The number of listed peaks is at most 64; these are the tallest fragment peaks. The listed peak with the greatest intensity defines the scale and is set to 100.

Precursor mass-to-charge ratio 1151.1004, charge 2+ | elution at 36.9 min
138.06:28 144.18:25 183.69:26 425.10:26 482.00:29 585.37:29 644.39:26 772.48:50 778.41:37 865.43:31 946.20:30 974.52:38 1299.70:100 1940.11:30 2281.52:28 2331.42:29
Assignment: [TMTpro]-GTWESHPETAELVLSQGR (confidence 0.60)
Explained peaks:
1299.70 y12+
772.48 y7+
778.41 b4+
865.43 b5+

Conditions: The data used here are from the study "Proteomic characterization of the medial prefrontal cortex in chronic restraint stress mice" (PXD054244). Sample: Mus musculus. Enzyme: trypsin. MS instrument: Orbitrap Fusion Lumos.